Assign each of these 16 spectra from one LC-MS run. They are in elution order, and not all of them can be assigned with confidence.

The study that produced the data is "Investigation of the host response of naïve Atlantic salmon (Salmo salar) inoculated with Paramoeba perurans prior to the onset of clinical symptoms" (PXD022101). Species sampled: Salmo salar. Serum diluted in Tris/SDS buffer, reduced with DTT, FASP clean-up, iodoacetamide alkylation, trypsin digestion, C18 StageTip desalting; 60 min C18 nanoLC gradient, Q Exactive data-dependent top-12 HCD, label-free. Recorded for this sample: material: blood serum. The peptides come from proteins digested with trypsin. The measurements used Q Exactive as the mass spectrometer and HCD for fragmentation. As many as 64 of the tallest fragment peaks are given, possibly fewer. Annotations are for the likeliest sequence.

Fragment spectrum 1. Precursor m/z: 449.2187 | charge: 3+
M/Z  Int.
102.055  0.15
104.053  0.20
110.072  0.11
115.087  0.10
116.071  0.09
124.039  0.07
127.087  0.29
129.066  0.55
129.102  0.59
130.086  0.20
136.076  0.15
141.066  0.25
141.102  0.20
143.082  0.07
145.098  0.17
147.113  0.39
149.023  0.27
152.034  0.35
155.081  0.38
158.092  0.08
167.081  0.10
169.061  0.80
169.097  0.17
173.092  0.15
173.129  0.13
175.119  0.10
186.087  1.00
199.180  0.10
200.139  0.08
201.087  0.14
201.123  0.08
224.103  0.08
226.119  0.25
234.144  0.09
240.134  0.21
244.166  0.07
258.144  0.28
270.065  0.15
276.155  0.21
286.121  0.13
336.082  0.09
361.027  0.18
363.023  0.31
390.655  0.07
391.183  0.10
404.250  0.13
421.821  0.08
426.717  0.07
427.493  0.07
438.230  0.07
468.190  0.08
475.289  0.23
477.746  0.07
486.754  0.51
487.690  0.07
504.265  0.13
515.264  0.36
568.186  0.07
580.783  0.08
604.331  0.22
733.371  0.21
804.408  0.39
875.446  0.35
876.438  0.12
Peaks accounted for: 147.11 = y1, 276.16 = y2, 404.25 = y3, 475.29 = y4, 604.33 = y5, 733.37 = y6, 804.41 = y7, 875.45 = y8, 438.23 = y8++, 486.75 = y9++, 515.26 = y10++, 580.78 = y11++, 186.09 = b2, 129.10 = y1-H2O, 130.09 = y1-NH3, 258.14 = y2-H2O, 477.75 = y9-H2O++, 169.06 = b2-NH3, 158.09 = a2, 115.09 = internal AA-CO, 127.09 = internal GP-CO, 141.10 = internal PA-CO, 143.08 = internal AA, 155.08 = internal GP, 169.10 = internal PA, 173.09 = internal AE-CO, 200.14 = internal AK, 201.09 = internal AE, 226.12 = internal GPA, 240.13 = internal PAA, 286.12 = internal MGP, 102.06 = imm. E, 104.05 = imm. M
Hits: {"GQMGPAAEEAKQ[Deamidated]K": "99%"}

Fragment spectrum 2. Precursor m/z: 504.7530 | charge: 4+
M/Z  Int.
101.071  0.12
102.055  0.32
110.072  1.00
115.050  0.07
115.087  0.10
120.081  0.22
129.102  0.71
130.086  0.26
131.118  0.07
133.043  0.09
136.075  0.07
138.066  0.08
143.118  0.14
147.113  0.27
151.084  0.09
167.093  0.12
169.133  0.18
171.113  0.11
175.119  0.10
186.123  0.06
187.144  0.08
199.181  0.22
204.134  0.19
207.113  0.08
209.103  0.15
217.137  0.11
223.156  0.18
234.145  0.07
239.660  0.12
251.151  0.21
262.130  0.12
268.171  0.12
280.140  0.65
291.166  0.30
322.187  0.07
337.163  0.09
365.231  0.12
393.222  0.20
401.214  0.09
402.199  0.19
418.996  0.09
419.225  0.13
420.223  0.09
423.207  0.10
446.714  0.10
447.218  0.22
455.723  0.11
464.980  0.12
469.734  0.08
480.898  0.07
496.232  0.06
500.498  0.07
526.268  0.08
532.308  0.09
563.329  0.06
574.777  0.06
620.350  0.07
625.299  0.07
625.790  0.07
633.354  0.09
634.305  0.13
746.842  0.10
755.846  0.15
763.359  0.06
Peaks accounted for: 147.11 = y1, 204.13 = y2, 291.17 = y3, 419.23 = y4, 532.31 = y5, 633.35 = y6, 526.27 = y9++, 634.31 = y11++, 423.21 = y11+++, 755.85 = y14++, 280.14 = b3, 393.22 = b4, 563.33 = b6, 620.35 = b7, 129.10 = y1-H2O, 130.09 = y1-NH3, 186.12 = y2-H2O, 401.21 = y4-H2O, 402.20 = y4-NH3, 574.78 = y10-H2O++, 625.79 = y11-NH3++, 746.84 = y14-H2O++, 262.13 = b3-H2O, 115.09 = a2, 365.23 = a4, 500.50 = precursor-NH3++++, 115.05 = internal GG, 143.12 = internal LG-CO, 171.11 = internal LG, 209.10 = internal AH, 223.16 = internal HL-CO, 251.15 = internal HL, 322.19 = internal AHL, 101.07 = imm. Q, 102.06 = imm. E, 110.07 = imm. H
Hits: {"AAHLLGGETDHSH[Carbamidomethyl]TLQSGK": "35%", "AAHLLGGETDH[Carbamidomethyl]SHTLQSGK": "35%"}

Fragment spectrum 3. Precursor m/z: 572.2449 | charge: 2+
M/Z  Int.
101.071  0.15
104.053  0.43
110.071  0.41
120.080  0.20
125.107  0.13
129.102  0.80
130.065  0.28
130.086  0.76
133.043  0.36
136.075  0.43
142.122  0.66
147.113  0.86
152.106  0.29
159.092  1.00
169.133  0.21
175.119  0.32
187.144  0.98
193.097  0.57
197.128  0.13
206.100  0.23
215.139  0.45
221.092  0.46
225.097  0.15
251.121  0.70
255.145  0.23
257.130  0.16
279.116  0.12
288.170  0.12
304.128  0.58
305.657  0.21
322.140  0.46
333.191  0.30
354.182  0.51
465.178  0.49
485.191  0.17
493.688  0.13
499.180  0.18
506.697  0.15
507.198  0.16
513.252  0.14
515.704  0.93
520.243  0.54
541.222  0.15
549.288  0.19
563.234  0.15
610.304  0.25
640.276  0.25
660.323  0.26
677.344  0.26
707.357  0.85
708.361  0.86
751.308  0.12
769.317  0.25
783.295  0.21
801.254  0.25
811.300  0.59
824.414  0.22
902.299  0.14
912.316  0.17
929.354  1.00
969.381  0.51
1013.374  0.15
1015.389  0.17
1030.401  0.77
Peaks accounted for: 147.11 = y1, 333.19 = y2, 769.32 = y6, 929.35 = y7, 465.18 = y7++, 1030.40 = y8, 515.70 = y8++, 215.14 = b2, 811.30 = b7, 129.10 = y1-H2O, 130.09 = y1-NH3, 751.31 = y6-H2O, 1013.37 = y8-NH3, 506.70 = y8-H2O++, 197.13 = b2-H2O, 187.14 = a2, 133.04 = imm. C(cam), 159.09 = imm. W, 507.20 = y8-H2O++ isotope
Hits: {"LTC[Carbamidomethyl]ENGNWK plus a sodium ion in place of a proton (+21.982 Da), site not determined": "90%"}

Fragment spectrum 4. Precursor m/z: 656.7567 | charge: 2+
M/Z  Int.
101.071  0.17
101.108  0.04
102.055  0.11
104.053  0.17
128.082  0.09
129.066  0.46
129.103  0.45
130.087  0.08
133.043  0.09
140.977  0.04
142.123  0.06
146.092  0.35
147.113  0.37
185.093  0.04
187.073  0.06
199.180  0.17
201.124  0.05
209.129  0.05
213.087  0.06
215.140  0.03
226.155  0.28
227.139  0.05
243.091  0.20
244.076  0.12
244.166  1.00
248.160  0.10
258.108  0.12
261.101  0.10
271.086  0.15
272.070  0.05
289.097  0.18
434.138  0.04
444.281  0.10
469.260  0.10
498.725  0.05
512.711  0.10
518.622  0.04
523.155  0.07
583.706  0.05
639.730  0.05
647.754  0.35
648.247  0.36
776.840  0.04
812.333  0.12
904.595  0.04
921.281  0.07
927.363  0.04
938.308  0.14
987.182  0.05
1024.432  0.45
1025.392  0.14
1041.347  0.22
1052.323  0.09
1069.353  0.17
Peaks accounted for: 147.11 = y1, 244.17 = y2, 927.36 = y8, 1024.43 = y9, 512.71 = y9++, 289.10 = b2, 523.16 = b4, 938.31 = b8, 1069.35 = b9, 129.10 = y1-H2O, 130.09 = y1-NH3, 226.16 = y2-H2O, 227.14 = y2-NH3, 271.09 = b2-H2O, 272.07 = b2-NH3, 921.28 = b8-NH3, 1052.32 = b9-NH3, 101.07 = a1, 261.10 = a2, 647.75 = precursor-H2O++, 648.25 = precursor-NH3++, 185.09 = internal PS, 101.11 = imm. K, 104.05 = imm. M, 133.04 = imm. C(cam)
Hits: {"QC[Carbamidomethyl]PDC[Carbamidomethyl]PSAMPK plus a sodium ion in place of a proton (+21.982 Da), site not determined": "90%"}

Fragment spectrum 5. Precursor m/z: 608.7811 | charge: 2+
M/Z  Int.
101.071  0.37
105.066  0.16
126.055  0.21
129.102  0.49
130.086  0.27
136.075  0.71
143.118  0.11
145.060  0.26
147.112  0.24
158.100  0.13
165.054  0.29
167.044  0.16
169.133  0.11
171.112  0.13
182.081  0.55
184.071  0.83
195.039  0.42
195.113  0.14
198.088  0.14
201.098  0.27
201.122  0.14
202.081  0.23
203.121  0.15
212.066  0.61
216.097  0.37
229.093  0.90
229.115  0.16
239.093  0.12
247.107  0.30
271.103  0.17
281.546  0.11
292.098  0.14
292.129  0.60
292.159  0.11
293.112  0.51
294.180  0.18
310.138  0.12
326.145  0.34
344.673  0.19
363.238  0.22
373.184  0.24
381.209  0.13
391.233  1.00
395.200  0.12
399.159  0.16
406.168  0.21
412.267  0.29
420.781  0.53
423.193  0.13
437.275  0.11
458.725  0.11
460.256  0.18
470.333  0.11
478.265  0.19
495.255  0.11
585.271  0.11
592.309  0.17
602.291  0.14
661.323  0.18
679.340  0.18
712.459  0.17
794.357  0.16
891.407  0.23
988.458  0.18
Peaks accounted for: 182.08 = y1, 310.14 = y2, 794.36 = y8, 891.41 = y9, 988.46 = y10, 229.09 = b2, 326.15 = b3, 423.19 = b4, 292.13 = y2-H2O, 293.11 = y2-NH3, 212.07 = b2-NH3, 406.17 = b4-NH3, 602.29 = b6-NH3, 201.10 = a2, 395.20 = a4, 184.07 = internal SGG-H2O, 202.08 = internal SGG, 294.18 = internal PPV, 381.21 = internal PPVS, 391.23 = internal PPPV, 478.27 = internal PPPVS, 495.26 = internal PPVSGG, 101.07 = imm. Q, 136.08 = imm. Y
Hits: {"NNPPPVSGGSQY": "75%"}

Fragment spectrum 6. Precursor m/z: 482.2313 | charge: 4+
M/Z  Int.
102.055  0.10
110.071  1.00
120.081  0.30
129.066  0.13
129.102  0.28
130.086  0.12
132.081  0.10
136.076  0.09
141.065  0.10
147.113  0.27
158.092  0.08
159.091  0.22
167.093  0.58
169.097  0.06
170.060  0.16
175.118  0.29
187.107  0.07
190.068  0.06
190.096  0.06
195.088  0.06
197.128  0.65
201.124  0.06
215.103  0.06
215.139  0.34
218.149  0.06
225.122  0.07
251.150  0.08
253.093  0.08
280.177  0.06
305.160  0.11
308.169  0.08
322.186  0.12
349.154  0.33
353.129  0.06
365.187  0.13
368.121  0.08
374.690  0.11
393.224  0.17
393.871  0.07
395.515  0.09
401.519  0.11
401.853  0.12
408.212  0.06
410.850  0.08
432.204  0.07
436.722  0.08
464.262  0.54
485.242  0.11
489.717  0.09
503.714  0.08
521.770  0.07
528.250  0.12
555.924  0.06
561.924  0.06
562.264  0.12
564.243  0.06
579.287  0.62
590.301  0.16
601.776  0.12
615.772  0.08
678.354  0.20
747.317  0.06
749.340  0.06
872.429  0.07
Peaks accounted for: 175.12 = y1, 322.19 = y2, 393.22 = y3, 464.26 = y4, 579.29 = y5, 678.35 = y6, 408.21 = y7++, 872.43 = y8, 436.72 = y8++, 590.30 = y10++, 393.87 = y10+++, 485.24 = y12+++, 561.92 = y14+++, 158.09 = y1-NH3, 305.16 = y2-NH3, 562.26 = y5-NH3, 225.12 = b2-H2O, 615.77 = b10-H2O++, 102.06 = a1, 215.14 = a2, 167.09 = internal GH-CO, 187.11 = internal VD-CO, 195.09 = internal GH, 215.10 = internal VD, 253.09 = internal DH, 280.18 = internal H[Carbamidomethyl]L-CO, 308.17 = internal H[Carbamidomethyl]L, 368.12 = internal DDH, 110.07 = imm. H, 120.08 = imm. F
Hits: {"ELDDHHH[Carbamidomethyl]LGHVDAAFR": "40%", "ELDDHHHLGH[Carbamidomethyl]VDAAFR": "15%", "ELDDH[Carbamidomethyl]HHLGHVDAAFR": "5%", "ELDDHH[Carbamidomethyl]HLGHVDAAFR": "5%"}

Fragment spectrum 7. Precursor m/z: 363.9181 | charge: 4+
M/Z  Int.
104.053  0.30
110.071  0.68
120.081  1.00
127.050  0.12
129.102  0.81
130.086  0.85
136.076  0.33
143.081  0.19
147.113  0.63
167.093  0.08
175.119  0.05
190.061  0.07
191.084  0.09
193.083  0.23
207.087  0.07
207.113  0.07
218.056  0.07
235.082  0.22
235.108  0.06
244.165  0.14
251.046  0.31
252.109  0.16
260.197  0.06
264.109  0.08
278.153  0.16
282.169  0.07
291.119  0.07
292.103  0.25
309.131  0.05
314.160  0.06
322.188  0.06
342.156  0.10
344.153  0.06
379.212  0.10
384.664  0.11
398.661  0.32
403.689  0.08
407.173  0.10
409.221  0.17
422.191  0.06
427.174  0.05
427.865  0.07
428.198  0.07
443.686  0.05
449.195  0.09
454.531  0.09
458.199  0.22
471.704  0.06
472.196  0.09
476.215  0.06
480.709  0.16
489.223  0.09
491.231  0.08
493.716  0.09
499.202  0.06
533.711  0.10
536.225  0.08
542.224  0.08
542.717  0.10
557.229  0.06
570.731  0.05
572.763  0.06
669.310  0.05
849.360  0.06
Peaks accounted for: 147.11 = y1, 278.15 = y2, 491.23 = y7++, 572.76 = y8++, 427.87 = y9+++, 309.13 = b3, 472.20 = b4, 407.17 = b6++, 480.71 = b7++, 129.10 = y1-H2O, 130.09 = y1-NH3, 476.22 = y4-NH3, 291.12 = b3-H2O, 292.10 = b3-NH3, 398.66 = b6-NH3++, 471.70 = b7-H2O++, 536.23 = b8-NH3++, 252.11 = internal NH, 314.16 = internal FH[Carbamidomethyl]-CO, 342.16 = internal FH[Carbamidomethyl], 489.22 = internal FH[Carbamidomethyl]F, 104.05 = imm. M, 110.07 = imm. H, 120.08 = imm. F, 136.08 = imm. Y, 428.20 = y9+++ isotope
Hits: {"GNHYFH[Carbamidomethyl]FQSMK": "70%"}

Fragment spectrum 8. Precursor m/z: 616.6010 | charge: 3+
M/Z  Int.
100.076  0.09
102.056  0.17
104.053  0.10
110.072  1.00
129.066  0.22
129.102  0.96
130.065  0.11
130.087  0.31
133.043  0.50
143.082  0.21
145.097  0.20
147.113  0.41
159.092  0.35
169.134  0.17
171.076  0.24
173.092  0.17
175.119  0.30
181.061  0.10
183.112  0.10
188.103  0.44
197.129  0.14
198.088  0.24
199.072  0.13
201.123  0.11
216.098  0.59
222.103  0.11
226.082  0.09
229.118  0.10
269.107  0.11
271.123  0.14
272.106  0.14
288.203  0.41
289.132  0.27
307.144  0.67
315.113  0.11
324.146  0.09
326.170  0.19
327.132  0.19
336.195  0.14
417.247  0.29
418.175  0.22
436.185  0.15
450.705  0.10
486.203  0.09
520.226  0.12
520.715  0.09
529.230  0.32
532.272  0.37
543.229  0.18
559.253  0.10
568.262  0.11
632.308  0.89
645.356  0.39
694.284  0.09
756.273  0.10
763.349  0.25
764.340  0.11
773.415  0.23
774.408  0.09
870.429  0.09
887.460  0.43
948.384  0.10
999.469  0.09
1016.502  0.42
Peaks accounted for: 147.11 = y1, 307.14 = y2, 436.19 = y3, 632.31 = y5, 763.35 = y6, 450.71 = y7++, 173.09 = b2, 948.38 = b8, 543.23 = b9++, 129.10 = y1-H2O, 130.09 = y1-NH3, 289.13 = y2-H2O, 418.18 = y3-H2O, 315.11 = b3-H2O, 145.10 = a2, 326.17 = internal PVE, 486.20 = internal PVEC[Carbamidomethyl], 102.06 = imm. E, 104.05 = imm. M, 110.07 = imm. H, 133.04 = imm. C(cam), 159.09 = imm. W
Hits: {"ATC[Carbamidomethyl]KN[Deamidated]GEWHMPVEC[Carbamidomethyl]K": "95%"}

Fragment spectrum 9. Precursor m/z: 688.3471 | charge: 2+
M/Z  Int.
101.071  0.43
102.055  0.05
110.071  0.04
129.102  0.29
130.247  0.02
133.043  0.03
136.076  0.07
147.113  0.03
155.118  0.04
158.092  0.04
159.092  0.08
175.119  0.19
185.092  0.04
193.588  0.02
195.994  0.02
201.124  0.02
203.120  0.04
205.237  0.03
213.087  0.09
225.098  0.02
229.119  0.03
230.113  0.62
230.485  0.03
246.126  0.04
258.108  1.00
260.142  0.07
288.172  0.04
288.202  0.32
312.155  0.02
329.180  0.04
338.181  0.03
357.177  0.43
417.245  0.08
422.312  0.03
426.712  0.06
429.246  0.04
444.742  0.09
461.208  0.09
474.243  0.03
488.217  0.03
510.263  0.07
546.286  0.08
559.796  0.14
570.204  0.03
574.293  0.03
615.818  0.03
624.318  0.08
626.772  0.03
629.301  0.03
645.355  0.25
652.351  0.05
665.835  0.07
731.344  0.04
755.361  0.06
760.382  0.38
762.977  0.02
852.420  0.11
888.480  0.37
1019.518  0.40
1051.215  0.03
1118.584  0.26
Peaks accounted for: 175.12 = y1, 288.20 = y2, 417.25 = y3, 546.29 = y4, 645.36 = y5, 760.38 = y6, 888.48 = y7, 444.74 = y7++, 1019.52 = y8, 510.26 = y8++, 1118.58 = y9, 559.80 = y9++, 624.32 = y10++, 258.11 = b2, 357.18 = b3, 488.22 = b4, 731.34 = b6, 158.09 = y1-NH3, 101.07 = a1, 230.11 = a2, 329.18 = a3, 201.12 = internal EV-CO, 229.12 = internal EV, 260.14 = internal MK, 102.06 = imm. E
Hits: {"[Carbamidomethyl]-AEVMKDVEELR": "85%"}

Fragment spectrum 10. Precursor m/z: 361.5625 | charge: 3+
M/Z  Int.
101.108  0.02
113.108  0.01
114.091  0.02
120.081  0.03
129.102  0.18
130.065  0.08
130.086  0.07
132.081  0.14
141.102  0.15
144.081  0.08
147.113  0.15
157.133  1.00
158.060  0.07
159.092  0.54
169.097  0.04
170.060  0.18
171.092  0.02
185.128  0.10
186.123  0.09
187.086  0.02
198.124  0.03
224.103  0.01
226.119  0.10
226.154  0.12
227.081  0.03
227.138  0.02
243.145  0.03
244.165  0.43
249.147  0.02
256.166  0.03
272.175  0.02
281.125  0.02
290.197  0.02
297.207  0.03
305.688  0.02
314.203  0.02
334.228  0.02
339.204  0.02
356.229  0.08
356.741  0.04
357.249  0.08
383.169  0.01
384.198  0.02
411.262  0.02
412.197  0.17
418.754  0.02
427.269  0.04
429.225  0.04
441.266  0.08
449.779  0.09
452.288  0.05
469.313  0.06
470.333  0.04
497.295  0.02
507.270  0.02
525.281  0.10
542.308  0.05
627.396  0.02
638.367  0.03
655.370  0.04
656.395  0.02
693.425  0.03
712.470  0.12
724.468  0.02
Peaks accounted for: 147.11 = y1, 244.17 = y2, 357.25 = y3, 470.33 = y4, 712.47 = y6, 356.74 = y6++, 449.78 = y7++, 185.13 = b2, 129.10 = y1-H2O, 130.09 = y1-NH3, 226.15 = y2-H2O, 227.14 = y2-NH3, 441.27 = y7-NH3++, 157.13 = a2, 243.15 = internal GK[Carbamidomethyl], 356.23 = internal GK[Carbamidomethyl]I, 429.23 = internal WGK[Carbamidomethyl], 469.31 = internal GK[Carbamidomethyl]IL, 542.31 = internal IWGK[Carbamidomethyl], 101.11 = imm. K, 159.09 = imm. W
Hits: {"AIWGK[Carbamidomethyl]ILPK": "75%"}

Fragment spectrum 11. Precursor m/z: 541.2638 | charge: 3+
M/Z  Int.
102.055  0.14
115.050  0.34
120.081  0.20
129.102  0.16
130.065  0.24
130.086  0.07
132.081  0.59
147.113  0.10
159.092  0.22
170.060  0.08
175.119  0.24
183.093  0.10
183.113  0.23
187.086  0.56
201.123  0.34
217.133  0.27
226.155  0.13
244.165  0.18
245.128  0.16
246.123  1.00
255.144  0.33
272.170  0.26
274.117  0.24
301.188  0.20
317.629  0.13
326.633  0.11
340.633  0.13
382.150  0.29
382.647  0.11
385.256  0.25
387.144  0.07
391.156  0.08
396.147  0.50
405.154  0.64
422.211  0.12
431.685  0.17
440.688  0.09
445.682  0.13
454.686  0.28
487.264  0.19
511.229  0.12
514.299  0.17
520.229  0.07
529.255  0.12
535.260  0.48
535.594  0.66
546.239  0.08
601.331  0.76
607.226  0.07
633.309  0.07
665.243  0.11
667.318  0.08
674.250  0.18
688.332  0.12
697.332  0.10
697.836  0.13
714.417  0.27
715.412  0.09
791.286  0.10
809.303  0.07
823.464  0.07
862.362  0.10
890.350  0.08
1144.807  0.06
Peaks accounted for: 175.12 = y1, 272.17 = y2, 385.26 = y3, 514.30 = y4, 601.33 = y5, 714.42 = y6, 422.21 = y11+++, 697.33 = y12++, 809.30 = b7, 255.14 = y2-NH3, 688.33 = y12-H2O++, 791.29 = b7-H2O, 890.35 = b8-H2O, 102.06 = a1, 201.12 = a2, 535.26 = precursor-H2O+++, 535.59 = precursor-NH3+++, 697.84 = y12++ isotope
Hits: {"EVENAVEVISEIPR, carrying a calcium ion in place of two protons (+37.947 Da) at an undetermined site": "90%"}

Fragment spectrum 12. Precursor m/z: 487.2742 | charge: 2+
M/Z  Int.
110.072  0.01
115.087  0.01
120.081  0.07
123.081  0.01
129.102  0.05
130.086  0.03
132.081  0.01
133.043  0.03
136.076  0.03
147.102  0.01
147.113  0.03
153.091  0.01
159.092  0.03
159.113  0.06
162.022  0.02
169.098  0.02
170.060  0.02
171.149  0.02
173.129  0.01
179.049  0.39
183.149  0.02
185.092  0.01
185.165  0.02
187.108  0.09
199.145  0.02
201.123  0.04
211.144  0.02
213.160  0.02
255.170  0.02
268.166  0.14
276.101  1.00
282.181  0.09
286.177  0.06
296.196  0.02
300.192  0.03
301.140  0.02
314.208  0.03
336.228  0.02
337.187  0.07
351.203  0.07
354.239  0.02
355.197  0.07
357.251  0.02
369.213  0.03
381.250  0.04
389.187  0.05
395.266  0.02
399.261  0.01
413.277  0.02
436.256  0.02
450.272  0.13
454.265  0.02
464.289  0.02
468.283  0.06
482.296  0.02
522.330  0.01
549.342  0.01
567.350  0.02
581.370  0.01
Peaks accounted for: 179.05 = y1, 276.10 = y2, 389.19 = y3, 187.11 = b2, 286.18 = b3, 169.10 = b2-H2O, 268.17 = b3-H2O, 454.27 = b5-H2O, 567.35 = b6-H2O, 159.11 = a2, 171.15 = internal VV-CO, 173.13 = internal SI-CO, 183.15 = internal LP-CO, 199.15 = internal VV, 201.12 = internal SI, 211.14 = internal LP, 282.18 = internal VSI-H2O, 296.20 = internal SIL-H2O, 300.19 = internal VSI, 314.21 = internal SIL, 399.26 = internal VVSI, 413.28 = internal VSIL, 133.04 = imm. C(cam)
Hits: {"VSVVSILPC[Carbamidomethyl]": "98%"}

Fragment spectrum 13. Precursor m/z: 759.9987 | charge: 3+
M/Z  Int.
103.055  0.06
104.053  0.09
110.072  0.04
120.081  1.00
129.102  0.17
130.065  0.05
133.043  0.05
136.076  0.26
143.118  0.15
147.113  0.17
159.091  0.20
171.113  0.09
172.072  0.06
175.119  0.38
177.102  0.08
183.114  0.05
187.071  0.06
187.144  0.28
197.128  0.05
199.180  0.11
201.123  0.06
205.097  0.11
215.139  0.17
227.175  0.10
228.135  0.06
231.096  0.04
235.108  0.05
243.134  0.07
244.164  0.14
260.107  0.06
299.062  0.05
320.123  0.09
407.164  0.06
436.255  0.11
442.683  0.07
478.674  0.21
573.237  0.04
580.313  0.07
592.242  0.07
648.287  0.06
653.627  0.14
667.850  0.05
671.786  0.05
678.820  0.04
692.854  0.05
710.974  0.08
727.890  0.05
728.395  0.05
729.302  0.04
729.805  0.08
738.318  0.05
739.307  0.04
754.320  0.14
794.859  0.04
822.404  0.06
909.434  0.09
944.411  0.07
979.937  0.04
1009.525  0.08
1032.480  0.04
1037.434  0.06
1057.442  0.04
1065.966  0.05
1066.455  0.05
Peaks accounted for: 175.12 = y1, 580.31 = y4, 822.40 = y6, 909.43 = y7, 738.32 = y11++, 794.86 = y12++, 944.41 = y15++, 979.94 = y16++, 653.63 = y16+++, 1037.43 = y17++, 1065.97 = y18++, 710.97 = y18+++, 205.10 = b2, 320.12 = b3, 729.30 = y11-H2O++, 729.81 = y11-NH3++, 1057.44 = y18-NH3++, 177.10 = a2, 754.32 = precursor-NH3+++, 187.07 = internal DA, 215.14 = internal LE-CO, 228.14 = internal LN, 243.13 = internal LE, 120.08 = imm. F, 136.08 = imm. Y, 159.09 = imm. W
Hits: {"FGDANNAIDLNWSNQYLER with a calcium ion in place of two protons (+37.947 Da) (unlocalised)": "90%"}

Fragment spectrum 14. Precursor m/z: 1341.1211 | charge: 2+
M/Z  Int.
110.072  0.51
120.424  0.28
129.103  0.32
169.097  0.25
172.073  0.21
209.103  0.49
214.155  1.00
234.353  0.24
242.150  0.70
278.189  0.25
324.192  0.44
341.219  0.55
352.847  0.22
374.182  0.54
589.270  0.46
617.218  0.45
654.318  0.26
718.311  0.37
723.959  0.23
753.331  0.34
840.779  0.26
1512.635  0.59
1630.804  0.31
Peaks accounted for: 374.18 = y3, 589.27 = y5, 718.31 = y6, 1512.64 = y13, 242.15 = b2, 341.22 = b3, 324.19 = b3-NH3, 214.16 = a2, 172.07 = internal NG, 209.10 = internal HA, 110.07 = imm. H
Hits: {"QLVSNENGDLVSQYTDSLESQHAF": "90%"}

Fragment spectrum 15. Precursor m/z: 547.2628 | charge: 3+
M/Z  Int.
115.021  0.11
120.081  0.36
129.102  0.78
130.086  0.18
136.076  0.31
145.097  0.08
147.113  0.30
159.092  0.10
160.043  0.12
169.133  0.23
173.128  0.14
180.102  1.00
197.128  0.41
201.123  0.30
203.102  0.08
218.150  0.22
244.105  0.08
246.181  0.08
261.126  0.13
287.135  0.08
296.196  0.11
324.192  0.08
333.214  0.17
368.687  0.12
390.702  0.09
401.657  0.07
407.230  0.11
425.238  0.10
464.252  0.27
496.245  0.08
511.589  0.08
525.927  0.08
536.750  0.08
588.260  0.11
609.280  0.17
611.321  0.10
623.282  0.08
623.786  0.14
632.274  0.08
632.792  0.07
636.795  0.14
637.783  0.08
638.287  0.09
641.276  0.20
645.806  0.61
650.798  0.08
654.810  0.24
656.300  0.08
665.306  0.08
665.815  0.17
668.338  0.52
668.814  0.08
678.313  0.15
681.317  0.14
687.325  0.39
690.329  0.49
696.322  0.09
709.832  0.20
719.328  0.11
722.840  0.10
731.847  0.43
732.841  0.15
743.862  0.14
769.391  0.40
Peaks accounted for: -
Hits: no reliable match

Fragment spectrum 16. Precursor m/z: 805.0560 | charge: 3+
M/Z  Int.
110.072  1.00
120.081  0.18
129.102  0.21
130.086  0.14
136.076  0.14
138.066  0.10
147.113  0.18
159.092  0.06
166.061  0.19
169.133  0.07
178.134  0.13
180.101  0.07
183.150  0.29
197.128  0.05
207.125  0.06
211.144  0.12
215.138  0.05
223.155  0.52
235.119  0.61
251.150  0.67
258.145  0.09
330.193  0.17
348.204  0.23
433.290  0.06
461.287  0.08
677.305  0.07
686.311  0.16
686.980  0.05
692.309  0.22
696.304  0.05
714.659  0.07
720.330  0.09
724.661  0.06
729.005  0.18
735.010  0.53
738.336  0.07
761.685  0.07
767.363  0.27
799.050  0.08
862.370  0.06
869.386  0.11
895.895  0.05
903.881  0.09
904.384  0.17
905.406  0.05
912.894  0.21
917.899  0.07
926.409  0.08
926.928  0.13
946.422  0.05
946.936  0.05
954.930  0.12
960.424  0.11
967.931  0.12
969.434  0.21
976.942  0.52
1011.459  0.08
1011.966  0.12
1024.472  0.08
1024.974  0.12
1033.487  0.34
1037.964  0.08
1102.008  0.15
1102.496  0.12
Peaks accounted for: -
Hits: not identified